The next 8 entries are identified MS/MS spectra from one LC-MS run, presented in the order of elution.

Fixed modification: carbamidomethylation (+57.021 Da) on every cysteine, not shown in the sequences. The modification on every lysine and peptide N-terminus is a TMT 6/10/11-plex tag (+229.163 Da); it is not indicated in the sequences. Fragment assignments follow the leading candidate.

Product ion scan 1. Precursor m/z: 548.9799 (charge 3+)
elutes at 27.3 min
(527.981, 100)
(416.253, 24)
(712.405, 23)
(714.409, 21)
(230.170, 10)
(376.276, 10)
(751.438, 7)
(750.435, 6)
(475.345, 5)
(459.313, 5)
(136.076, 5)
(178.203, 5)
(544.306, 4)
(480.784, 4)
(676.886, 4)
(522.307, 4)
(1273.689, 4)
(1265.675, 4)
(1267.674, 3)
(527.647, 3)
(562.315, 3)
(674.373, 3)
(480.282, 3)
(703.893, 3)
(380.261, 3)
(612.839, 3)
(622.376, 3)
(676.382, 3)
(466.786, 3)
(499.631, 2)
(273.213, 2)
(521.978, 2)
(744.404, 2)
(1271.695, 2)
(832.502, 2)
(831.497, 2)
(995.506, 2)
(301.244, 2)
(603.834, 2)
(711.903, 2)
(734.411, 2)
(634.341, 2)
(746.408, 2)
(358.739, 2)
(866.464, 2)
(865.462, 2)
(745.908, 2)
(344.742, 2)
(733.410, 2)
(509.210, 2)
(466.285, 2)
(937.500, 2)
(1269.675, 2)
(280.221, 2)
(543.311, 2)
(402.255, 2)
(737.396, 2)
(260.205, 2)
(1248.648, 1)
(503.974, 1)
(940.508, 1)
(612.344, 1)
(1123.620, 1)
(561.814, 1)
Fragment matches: 376.28 (y1 +K) | 358.74 (b2^2 +KE) | 831.50 (b3 +D) | 416.25 (b3^2) | 480.28 (b4^2 +Q) | 561.81 (b5^2 +Y) | 459.31 (y2-64) | 622.38 (y3-64) | 750.44 (y4-64) | 865.46 (y5-64) | 527.65 (parent-64^3) | 136.08 (imm Y) | 230.17 (cleaved tag) | 832.50 (b3 13C) | 866.46 (y5-64 13C)
Rank 1: KEDQYM[Oxidation]K (confidence 90%)

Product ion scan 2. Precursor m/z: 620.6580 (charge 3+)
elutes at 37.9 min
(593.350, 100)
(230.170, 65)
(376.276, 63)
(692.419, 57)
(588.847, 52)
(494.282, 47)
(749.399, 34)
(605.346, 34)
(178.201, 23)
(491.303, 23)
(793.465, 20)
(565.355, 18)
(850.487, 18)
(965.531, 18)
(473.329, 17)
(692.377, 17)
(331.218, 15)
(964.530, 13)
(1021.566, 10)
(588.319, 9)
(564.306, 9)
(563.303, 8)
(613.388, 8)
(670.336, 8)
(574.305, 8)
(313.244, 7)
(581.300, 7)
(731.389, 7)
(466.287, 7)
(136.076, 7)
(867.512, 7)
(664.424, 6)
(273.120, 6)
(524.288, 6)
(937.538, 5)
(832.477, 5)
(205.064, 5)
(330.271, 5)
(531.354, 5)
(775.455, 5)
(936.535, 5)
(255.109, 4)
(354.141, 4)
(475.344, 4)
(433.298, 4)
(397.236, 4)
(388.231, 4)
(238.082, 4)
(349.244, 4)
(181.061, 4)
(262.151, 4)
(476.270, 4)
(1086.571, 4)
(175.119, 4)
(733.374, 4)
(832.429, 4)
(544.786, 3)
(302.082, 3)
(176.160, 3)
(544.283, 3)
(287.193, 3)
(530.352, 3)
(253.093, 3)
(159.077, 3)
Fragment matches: 376.28 (y1 +K) | 491.30 (y2 +D) | 605.35 (y3 +N) | 692.38 (y4 +S) | 749.40 (y5 +G) | 331.22 (b1 +T) | 494.28 (b2 +Y) | 593.35 (b3 +V) | 692.42 (b4 +V) | 793.47 (b5 +T) | 850.49 (b6 +G) | 964.53 (b7 +N) | 588.32 (y3-17) | 731.39 (y5-18) | 476.27 (b2-18) | 775.46 (b5-18) | 832.48 (b6-18) | 466.29 (a2) | 565.36 (a3) | 664.42 (a4) | 936.54 (a7) | 159.08 (TG internal) | 205.06 (M[Oxidation]G internal) | 255.11 (TGN-18 internal) | 273.12 (TGN internal) | 136.08 (imm Y) | 230.17 (cleaved tag) | 937.54 (a7 13C)
Rank 1: TYVVTGNM[Oxidation]GSNDK (confidence 99%)

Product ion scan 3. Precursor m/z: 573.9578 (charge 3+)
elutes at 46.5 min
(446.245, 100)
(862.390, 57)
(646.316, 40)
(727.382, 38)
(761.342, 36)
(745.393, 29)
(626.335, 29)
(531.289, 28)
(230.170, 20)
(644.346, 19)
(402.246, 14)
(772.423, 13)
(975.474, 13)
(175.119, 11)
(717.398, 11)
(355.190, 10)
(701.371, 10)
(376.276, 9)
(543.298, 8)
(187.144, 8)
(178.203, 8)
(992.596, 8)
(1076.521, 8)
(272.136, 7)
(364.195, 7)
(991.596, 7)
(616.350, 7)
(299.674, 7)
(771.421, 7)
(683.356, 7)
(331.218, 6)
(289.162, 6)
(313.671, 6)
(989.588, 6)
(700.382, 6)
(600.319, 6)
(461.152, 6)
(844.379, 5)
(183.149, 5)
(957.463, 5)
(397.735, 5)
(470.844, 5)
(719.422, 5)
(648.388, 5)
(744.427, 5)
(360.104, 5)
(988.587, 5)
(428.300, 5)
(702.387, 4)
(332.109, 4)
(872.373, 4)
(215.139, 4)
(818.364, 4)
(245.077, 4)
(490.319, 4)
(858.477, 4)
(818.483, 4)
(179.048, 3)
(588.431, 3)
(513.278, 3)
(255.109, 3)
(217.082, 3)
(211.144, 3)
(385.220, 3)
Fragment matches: 175.12 (y1 +R) | 289.16 (y2 +N) | 402.25 (y3 +I) | 531.29 (y4 +E) | 646.32 (y5 +D) | 761.34 (y6 +D) | 862.39 (y7 +T) | 975.47 (y8 +L) | 1076.52 (y9 +T) | 331.22 (b1 +T) | 446.25 (b2 +D) | 543.30 (b3 +P) | 644.35 (b4 +T) | 745.39 (b5 +T) | 858.48 (b6 +L) | 272.14 (y2-17) | 385.22 (y3-17) | 513.28 (y4-18) | 844.38 (y7-18) | 957.46 (y8-18) | 626.34 (b4-18) | 727.38 (b5-18) | 616.35 (a4) | 717.40 (a5) | 187.14 (TL-28 internal) | 215.14 (TL internal) | 217.08 (TD internal) | 245.08 (DE internal) | 332.11 (TDD internal) | 360.10 (DDE internal) | 461.15 (TDDE internal) | 230.17 (cleaved tag)
Rank 1: TDPTTLTDDEINR (confidence 99%)

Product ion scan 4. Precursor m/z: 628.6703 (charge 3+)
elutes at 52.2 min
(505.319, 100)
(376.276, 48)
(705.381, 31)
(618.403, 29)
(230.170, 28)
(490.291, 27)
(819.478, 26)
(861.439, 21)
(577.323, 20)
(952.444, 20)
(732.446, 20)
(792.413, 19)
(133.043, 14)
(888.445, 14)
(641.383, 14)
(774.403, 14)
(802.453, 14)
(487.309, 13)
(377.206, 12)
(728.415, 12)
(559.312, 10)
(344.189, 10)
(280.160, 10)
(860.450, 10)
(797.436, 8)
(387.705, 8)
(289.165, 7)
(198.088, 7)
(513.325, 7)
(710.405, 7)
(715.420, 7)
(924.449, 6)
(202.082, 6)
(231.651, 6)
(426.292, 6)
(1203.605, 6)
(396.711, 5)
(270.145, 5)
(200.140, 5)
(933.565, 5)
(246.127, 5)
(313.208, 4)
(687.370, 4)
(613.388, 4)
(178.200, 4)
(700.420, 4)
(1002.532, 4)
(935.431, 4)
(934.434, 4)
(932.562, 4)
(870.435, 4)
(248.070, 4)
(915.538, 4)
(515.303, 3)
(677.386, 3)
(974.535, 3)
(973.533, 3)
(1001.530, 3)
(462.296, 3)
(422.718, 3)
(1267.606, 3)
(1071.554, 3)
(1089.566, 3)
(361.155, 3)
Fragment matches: 376.28 (y1 +K) | 505.32 (y2 +E) | 618.40 (y3 +I) | 732.45 (y4 +N) | 819.48 (y5 +S) | 932.56 (y6 +L) | 377.21 (b1 +M[Oxidation]) | 490.29 (b2 +I) | 577.32 (b3 +S) | 705.38 (b4 +Q) | 792.41 (b5 +S) | 952.44 (b6 +C) | 487.31 (y2-18) | 715.42 (y4-17) | 802.45 (y5-17) | 915.54 (y6-17) | 426.29 (b2-64) | 513.33 (b3-64) | 559.31 (b3-18) | 641.38 (b4-64) | 687.37 (b4-18) | 728.42 (b5-64) | 774.40 (b5-18) | 888.45 (b6-64) | 934.43 (b6-18) | 1001.53 (b7-64) | 462.30 (a2) | 677.39 (a4) | 924.45 (a6) | 202.08 (SN internal) | 248.07 (SC internal) | 361.16 (SCL internal) | 133.04 (imm C(cam)) | 230.17 (cleaved tag) | 935.43 (b6-18 13C) | 1002.53 (b7-64 13C)
Rank 1: M[Oxidation]ISQSCLSNIEK (confidence 99%)

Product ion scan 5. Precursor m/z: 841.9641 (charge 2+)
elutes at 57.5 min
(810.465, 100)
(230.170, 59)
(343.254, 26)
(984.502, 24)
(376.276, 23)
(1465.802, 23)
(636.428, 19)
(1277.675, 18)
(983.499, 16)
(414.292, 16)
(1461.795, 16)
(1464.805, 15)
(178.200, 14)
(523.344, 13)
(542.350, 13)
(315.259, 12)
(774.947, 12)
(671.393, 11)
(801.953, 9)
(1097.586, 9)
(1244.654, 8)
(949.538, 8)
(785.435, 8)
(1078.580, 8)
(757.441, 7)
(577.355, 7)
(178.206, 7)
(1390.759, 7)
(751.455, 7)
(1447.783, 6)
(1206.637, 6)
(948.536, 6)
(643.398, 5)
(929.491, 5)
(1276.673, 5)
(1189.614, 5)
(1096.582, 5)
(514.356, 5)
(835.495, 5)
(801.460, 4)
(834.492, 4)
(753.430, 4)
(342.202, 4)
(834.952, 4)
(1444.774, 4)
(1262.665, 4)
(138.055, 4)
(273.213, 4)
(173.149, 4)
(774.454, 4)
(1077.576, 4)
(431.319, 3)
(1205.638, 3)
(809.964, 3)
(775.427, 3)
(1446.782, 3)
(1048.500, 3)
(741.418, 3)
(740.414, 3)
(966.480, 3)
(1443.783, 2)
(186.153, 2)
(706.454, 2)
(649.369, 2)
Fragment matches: 376.28 (y1 +K) | 523.34 (y2 +F) | 636.43 (y3 +L) | 751.46 (y4 +D) | 343.25 (b1 +L) | 414.29 (b2 +A) | 542.35 (b3 +Q) | 671.39 (b4 +E) | 785.44 (b5 +N) | 834.49 (y5-64) | 948.54 (y6-64) | 1077.58 (y7-64) | 1205.64 (y8-64) | 1276.67 (y9-64) | 983.50 (b7-64) | 1096.58 (b8-64) | 315.26 (a1) | 514.36 (a3) | 643.40 (a4) | 757.44 (a5) | 809.96 (parent-64^2) | 230.17 (cleaved tag) | 835.50 (y5-64 13C)
Rank 1: LAQENM[Oxidation]DLFK (confidence 99%)

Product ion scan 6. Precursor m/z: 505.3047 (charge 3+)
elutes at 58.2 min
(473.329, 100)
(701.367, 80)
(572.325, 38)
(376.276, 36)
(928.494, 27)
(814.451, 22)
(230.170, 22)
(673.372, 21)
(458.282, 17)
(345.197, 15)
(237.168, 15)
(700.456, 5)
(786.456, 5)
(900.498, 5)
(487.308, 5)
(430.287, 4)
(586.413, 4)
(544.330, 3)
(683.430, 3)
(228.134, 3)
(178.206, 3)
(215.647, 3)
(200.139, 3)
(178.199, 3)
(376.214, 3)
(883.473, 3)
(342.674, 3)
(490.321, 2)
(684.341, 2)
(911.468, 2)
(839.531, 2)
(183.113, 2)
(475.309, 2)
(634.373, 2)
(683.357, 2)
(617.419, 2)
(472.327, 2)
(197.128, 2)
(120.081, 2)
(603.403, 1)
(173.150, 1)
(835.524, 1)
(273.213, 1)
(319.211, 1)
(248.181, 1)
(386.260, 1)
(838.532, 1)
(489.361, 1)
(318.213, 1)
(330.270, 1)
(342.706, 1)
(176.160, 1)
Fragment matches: 376.28 (y1 +K) | 473.33 (y2 +P) | 237.17 (y2^2) | 586.41 (y3 +L) | 700.46 (y4 +N) | 345.20 (b1 +D) | 458.28 (b2 +I) | 572.33 (b3 +N) | 701.37 (b4 +E) | 814.45 (b5 +L) | 928.49 (b6 +N) | 683.43 (y4-17) | 683.36 (b4-18) | 684.34 (b4-17) | 911.47 (b6-17) | 430.29 (a2) | 544.33 (a3) | 673.37 (a4) | 786.46 (a5) | 900.50 (a6) | 200.14 (IN-28 internal) | 228.13 (IN internal) | 230.17 (cleaved tag)
Rank 1: DINELNLPK (confidence 99%)

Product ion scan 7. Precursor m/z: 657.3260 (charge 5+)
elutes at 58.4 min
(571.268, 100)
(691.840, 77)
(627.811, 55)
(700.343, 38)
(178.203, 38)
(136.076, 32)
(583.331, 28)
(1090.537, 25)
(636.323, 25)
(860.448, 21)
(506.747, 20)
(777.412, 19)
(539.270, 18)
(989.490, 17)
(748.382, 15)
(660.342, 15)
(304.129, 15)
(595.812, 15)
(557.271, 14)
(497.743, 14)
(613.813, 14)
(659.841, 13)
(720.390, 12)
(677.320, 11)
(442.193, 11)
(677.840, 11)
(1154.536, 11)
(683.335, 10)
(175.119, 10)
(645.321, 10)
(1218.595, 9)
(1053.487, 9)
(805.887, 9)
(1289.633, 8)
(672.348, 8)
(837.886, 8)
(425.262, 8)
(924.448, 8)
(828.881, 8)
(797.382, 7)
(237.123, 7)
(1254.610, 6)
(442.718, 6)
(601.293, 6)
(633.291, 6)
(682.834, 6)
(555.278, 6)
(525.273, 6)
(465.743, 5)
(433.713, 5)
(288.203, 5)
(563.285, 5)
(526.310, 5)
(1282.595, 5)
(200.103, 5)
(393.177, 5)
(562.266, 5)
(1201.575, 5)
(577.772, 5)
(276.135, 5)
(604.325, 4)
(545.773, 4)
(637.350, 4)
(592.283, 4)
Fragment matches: 175.12 (y1 +R) | 288.20 (y2 +L) | 425.26 (y3 +H) | 526.31 (y4 +T) | 583.33 (y5 +G) | 720.39 (y6 +H) | 777.41 (y7 +G) | 924.45 (y8 +M[Oxidation]) | 1053.49 (y9 +E) | 1154.54 (y10 +T) | 577.77 (y10^2) | 1282.60 (y11 +Q) | 677.32 (y12^2 +A) | 837.89 (y15^2 +GTY) | 563.29 (b2 +WM[Oxidation]) | 700.34 (b3 +H) | 442.72 (b5^2 +PS) | 506.75 (b6^2 +Q) | 571.27 (b7^2 +E) | 1254.61 (b8 +L) | 627.81 (b8^2) | 691.84 (b9^2 +Q) | 748.38 (b10^2 +I) | 860.45 (y8-64) | 989.49 (y9-64) | 1090.54 (y10-64) | 545.77 (y10-64^2) | 1218.60 (y11-64) | 633.29 (y11-17^2) | 1289.63 (y12-64) | 645.32 (y12-64^2) | 805.89 (y15-64^2) | 828.88 (y15-18^2) | 433.71 (b5-18^2) | 497.74 (b6-18^2) | 562.27 (b7-18^2) | 682.83 (b9-18^2) | 672.35 (a3) | 200.10 (AQ internal) | 393.18 (GTYA internal) | 442.19 (PSQE internal) | 555.28 (PSQEL internal) | 683.34 (PSQELQ internal) | 136.08 (imm Y)
Rank 1: WM[Oxidation]HPSQELQIIGTYAQTEM[Oxidation]GHGTHLR (confidence 99%)

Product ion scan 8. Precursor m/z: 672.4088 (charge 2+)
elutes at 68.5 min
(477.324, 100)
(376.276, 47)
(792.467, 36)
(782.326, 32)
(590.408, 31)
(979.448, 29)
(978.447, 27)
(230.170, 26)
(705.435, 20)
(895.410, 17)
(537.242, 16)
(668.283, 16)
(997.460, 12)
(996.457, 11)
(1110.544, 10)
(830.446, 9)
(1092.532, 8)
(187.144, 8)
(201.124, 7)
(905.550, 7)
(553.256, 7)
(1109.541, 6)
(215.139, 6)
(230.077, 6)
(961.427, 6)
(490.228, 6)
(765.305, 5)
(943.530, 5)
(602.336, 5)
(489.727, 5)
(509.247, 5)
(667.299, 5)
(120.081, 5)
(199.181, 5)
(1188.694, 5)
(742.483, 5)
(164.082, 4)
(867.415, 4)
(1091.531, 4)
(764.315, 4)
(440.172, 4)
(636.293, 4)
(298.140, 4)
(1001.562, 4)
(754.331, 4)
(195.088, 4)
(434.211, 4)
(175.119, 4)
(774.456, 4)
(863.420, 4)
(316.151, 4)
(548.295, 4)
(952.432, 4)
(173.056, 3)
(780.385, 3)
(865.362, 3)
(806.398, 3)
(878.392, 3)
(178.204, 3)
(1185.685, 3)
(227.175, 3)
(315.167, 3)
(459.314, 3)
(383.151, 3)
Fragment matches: 175.12 (y1 +R) | 742.48 (y6) | 1001.56 (y9 +GSD) | 602.34 (b4) | 830.45 (b6 +VE) | 943.53 (b7 +L) | 459.31 (a3) | 230.17 (cleaved tag)
Rank 1: LGSDVELLLR (confidence 90%)

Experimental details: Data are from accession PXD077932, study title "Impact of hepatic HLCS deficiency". Organism: Mus musculus. Recorded for this sample: run type: fraction series; material: liver; genotype: Hlcs floxed; time: 24 h fasted; tmt mix: eGFP-injected control and iCre-injected Hlcs liver knockout; fraction: 4. The digest was prepared with trypsin. Fragmentation was carried out by HCD, with Orbitrap Fusion Lumos as the instrument.